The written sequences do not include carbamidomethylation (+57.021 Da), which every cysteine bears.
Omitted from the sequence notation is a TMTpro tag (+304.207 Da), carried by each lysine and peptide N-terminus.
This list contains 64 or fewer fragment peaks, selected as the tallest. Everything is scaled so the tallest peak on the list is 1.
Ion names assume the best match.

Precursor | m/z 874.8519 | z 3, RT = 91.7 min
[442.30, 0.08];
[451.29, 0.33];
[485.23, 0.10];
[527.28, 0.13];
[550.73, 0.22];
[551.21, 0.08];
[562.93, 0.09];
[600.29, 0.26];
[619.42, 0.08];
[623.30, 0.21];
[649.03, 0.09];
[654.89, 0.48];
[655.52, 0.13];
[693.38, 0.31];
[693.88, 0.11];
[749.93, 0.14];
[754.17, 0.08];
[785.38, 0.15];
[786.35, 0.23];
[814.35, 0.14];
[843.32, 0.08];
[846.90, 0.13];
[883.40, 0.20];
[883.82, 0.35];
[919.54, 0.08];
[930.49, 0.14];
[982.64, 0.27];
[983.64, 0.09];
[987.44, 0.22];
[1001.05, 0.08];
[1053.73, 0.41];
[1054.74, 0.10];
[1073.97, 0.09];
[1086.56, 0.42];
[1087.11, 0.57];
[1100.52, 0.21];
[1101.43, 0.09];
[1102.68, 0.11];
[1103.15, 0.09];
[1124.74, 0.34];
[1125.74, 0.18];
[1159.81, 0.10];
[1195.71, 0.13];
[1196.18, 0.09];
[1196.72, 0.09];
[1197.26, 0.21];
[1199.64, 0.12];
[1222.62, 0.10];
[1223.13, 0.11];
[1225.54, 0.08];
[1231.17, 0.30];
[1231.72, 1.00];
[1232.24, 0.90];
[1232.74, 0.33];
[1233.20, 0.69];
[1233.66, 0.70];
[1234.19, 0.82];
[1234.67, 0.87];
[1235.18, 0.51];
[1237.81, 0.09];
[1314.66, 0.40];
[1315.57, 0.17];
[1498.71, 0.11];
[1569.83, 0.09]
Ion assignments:
mz,ion
451.29,y1
442.30,y2 2+
982.64,y3
1053.73,y4
1124.74,y5
562.93,y5 2+
1237.81,y6
619.42,y6 2+
654.89,y7 2+
846.90,y11 2+
919.54,y13 2+
1001.05,y14 2+
1073.97,y15 2+
1102.68,y16 2+
623.30,b3
786.35,b4
843.32,b5
930.49,b6
987.44,b7
1100.52,b8
550.73,b8 2+
1199.64,b9
600.29,b9 2+
1314.66,b10
693.38,b11 2+
1498.71,b12
749.93,b12 2+
1569.83,b13
785.38,b13 2+
1087.11,b16 2+
649.03,b10-H2O 2+
983.64,y3 isotope
1054.74,y4 isotope
1101.43,b8 isotope
1125.74,y5 isotope
1315.57,b10 isotope
Top candidate: NGFYGSGLVDALAAVKK (confident, 99%)
Mods: only the fixed ones; Calculated mass: 2621.5363 Da; Precursor error: -0.9 ppm; Share of listed intensity explained: 44%; Bonds covered: 16 of 16; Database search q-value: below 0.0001; Precursor neutral mass: 2621.534 Da; Stretches of unproven order: none

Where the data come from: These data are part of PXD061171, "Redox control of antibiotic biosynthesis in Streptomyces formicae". Source species: Streptomyces formicae. Sample conditions: material: whole-cell biomass; medium: SFM agar; time: 5 days growth. Protease used: trypsin. Tandem mass spectra were obtained on Orbitrap Eclipse by means of CID fragmentation. Fragment masses are of low resolution, good to about 0.5 m/z.